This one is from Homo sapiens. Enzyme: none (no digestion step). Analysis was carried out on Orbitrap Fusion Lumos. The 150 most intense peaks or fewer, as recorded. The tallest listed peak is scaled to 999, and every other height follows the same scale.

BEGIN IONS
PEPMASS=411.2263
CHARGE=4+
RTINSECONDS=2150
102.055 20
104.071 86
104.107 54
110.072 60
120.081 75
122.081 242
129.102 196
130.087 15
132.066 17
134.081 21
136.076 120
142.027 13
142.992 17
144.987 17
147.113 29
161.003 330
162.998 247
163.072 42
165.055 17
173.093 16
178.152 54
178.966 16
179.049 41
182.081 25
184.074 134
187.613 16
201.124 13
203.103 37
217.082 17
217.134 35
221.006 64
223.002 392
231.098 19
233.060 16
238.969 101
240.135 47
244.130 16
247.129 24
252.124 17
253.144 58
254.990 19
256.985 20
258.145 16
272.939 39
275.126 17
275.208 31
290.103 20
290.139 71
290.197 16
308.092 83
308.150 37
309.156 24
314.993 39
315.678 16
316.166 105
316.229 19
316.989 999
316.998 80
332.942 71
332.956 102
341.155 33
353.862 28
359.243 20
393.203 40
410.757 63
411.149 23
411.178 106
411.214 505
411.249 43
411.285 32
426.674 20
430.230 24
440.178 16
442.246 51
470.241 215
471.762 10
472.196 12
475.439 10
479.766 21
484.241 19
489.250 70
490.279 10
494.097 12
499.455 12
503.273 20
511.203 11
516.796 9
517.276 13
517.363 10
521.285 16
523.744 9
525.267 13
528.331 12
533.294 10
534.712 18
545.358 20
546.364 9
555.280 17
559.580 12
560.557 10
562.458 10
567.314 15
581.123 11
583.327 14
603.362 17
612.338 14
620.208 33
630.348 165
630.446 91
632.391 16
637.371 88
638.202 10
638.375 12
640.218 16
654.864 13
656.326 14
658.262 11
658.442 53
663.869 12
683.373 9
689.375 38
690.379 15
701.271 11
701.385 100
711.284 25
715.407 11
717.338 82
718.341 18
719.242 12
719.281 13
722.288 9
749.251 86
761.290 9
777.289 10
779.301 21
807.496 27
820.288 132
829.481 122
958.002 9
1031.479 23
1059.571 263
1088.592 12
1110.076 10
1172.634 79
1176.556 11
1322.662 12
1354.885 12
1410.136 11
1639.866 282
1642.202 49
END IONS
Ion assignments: y1+ +K = 147.113, y2+ +K = 275.208, y4+ +EE = 533.294, y5+ +P = 630.348, y5++ = 315.678, y6+ +A = 701.385, y7+ +K = 829.481, y8++ +E = 479.766, y9+ +T = 1059.571, y9+++ = 353.862, y12++ +PGI = 663.869, b3+ +PFA = 316.166, b5+ +PG = 470.241, b6+ +I = 583.327, y1-H2O+ = 129.102, y1-NH3+ = 130.087, y4-H2O++ = 258.145, y5-H2O+ = 612.338, y6-H2O+ = 683.373, y9-H2O++ = 521.285, y12-H2O++ = 654.864, a2+ = 217.134, a5+ = 442.246, imm(E) = 102.055, imm(F) = 120.081
Proposed peptide: PFAPGITEKAPEEKK (99%)
Mods: none; Theoretical neutral mass: 1640.8774 Da; Error: -0.8 ppm; Protein: Perilipin-3 (PLIN3, O60664); Protein's organism: Homo sapiens; Neutral mass: 1640.876 Da